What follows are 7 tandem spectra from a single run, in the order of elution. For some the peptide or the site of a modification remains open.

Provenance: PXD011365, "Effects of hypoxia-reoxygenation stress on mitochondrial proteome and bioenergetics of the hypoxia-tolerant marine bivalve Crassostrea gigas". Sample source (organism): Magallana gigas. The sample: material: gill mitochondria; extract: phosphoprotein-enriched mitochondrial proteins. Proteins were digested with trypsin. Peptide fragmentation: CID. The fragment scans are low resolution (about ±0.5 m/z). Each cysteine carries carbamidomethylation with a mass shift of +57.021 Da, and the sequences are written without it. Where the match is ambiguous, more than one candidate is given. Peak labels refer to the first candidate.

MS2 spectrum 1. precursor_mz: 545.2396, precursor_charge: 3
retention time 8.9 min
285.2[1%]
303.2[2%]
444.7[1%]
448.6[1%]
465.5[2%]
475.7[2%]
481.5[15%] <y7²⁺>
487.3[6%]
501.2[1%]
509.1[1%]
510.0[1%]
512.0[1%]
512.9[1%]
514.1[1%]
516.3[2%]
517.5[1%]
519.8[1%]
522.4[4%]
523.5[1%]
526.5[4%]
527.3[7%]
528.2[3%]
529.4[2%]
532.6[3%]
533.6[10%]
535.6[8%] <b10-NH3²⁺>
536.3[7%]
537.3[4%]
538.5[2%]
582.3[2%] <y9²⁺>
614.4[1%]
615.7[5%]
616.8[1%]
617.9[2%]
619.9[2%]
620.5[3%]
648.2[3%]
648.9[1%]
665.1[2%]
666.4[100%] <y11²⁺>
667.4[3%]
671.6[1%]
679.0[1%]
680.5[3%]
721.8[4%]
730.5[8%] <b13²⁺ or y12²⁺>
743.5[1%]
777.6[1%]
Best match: SSQPASDEQREEDR (very likely, 90%)
Mods: none
Molecular formula: C62H100N22O30
Calculated monoisotopic mass: 1632.6976 Da
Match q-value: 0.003

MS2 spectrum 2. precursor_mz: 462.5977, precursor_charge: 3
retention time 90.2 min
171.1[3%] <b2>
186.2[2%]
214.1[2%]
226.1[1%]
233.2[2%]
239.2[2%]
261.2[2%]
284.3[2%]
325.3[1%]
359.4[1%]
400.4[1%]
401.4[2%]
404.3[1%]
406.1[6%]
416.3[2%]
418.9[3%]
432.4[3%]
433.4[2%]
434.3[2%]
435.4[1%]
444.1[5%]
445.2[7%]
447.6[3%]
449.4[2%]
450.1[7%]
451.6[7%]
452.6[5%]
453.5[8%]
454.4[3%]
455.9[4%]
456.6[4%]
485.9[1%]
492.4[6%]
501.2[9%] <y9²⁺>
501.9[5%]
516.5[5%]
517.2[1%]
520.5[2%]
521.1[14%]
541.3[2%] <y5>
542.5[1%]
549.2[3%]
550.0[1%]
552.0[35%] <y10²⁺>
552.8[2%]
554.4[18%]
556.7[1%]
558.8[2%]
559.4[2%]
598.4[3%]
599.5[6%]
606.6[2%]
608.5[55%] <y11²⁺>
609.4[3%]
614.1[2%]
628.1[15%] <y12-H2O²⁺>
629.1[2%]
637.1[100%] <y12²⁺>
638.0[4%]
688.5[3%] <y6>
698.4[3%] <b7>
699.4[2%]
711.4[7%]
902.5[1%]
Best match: IGLTVTLFHEAGK (near certain, 99%)
Mods: none
Molecular formula: C64H104N16O18
Calculated monoisotopic mass: 1384.7715 Da
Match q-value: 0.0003

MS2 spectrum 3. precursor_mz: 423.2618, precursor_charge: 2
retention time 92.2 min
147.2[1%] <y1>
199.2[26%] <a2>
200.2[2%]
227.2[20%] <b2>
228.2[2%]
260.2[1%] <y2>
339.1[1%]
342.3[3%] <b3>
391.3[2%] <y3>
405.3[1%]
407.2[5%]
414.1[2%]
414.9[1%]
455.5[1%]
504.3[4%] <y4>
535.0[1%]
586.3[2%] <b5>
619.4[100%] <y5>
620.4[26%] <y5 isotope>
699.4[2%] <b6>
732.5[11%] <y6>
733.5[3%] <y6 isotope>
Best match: LLDIMIK (likely, 70%) / LLDIMLK (long shot, 25%)

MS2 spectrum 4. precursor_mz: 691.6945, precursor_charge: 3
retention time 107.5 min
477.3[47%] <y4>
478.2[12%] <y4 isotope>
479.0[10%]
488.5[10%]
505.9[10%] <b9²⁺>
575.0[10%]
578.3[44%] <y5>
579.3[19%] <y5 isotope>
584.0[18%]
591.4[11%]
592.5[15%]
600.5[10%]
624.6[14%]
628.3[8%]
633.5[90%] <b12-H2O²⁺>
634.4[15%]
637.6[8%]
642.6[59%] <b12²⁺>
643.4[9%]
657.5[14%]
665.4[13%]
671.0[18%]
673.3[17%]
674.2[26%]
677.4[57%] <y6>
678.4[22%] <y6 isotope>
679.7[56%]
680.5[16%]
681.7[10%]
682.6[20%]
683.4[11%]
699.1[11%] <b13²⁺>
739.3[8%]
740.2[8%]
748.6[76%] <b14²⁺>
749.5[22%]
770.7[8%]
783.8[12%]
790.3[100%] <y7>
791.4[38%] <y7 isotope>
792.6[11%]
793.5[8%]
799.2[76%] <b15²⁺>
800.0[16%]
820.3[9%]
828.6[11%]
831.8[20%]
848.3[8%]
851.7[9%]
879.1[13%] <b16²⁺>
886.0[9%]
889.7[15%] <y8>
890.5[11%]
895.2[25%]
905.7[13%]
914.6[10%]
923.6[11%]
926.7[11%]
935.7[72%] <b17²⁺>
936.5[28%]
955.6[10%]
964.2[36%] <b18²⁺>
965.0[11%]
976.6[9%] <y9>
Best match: TLHAVDPEFSSVLVTCIGK (near certain, 99%)
Mods: only the fixed ones
Molecular formula: C92H149N23O29S
Calculated monoisotopic mass: 2072.0612 Da
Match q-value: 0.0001

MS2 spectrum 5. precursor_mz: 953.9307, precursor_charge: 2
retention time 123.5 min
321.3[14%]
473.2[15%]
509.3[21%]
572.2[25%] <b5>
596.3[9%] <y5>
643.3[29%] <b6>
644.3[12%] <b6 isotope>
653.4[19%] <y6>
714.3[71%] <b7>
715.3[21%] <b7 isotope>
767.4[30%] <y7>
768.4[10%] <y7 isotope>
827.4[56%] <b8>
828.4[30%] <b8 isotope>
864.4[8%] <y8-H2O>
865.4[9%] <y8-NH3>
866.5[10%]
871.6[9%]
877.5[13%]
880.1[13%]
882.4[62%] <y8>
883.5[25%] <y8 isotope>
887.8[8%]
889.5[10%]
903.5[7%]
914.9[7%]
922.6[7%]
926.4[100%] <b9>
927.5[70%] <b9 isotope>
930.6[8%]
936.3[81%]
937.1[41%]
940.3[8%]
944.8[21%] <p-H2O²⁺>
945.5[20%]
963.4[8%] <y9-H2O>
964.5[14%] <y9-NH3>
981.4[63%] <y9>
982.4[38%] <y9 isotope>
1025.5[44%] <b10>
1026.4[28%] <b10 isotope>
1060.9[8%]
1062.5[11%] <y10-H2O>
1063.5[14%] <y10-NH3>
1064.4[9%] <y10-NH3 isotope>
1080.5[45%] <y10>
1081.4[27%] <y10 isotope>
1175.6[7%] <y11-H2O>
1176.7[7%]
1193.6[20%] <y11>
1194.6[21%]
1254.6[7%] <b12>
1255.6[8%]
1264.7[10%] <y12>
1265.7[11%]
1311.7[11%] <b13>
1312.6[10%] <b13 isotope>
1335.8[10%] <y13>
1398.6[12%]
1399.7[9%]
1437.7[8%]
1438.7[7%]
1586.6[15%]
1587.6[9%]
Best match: [+42.0106]-GDEDIAALVVDNGTGMCK (near certain, 99%)
Mods: acetylation on the N-terminus
Molecular formula: C77H127N21O31S2
Calculated monoisotopic mass: 1905.8448 Da
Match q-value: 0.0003

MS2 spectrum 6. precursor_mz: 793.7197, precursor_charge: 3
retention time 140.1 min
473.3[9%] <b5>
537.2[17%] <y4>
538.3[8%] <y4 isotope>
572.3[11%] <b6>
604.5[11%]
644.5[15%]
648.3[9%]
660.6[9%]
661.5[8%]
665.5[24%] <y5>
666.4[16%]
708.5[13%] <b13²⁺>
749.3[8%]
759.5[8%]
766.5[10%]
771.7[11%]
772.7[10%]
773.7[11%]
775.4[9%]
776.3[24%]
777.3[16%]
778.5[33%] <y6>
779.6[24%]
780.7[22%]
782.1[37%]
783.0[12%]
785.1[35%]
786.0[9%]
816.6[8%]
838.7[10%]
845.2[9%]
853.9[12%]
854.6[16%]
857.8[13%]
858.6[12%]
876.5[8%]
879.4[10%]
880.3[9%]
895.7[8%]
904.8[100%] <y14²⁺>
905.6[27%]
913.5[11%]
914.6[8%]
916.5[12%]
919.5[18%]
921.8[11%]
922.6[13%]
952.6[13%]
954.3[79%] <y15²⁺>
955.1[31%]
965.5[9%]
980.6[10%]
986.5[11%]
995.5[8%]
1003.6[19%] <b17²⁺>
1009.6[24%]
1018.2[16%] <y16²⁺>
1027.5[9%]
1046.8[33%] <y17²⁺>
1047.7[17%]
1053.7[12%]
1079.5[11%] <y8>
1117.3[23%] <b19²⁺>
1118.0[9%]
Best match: DGDGQVTEQELKDWIQYVQK (near certain, 99%)
Mods: none
Molecular formula: C104H159N27O37
Calculated monoisotopic mass: 2378.1390 Da
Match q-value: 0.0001

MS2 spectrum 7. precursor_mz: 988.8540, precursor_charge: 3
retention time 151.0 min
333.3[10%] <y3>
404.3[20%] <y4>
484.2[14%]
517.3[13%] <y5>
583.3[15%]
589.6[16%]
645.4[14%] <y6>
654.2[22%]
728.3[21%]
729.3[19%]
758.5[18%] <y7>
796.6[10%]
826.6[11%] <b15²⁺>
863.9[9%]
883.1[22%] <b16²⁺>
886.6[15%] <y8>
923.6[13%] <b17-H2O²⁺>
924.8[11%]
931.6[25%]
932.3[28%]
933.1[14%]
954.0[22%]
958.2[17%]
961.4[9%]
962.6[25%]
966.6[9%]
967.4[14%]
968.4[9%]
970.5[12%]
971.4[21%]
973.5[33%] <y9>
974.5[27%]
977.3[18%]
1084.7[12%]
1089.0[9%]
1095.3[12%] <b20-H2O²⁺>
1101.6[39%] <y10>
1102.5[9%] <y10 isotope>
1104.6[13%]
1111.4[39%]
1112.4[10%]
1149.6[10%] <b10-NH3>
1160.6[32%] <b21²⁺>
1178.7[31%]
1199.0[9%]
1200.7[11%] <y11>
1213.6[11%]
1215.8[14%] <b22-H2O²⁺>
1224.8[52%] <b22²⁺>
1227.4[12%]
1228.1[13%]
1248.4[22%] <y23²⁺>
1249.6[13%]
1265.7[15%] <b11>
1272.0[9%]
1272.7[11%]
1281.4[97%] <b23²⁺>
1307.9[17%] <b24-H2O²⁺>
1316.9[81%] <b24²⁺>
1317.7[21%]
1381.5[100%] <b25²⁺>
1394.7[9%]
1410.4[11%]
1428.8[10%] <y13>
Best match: LQVEHTVTEEVTGIDLVQSQIQIAEGK (near certain, 99%)
Mods: none
Molecular formula: C128H214N34O46
Calculated monoisotopic mass: 2963.5451 Da
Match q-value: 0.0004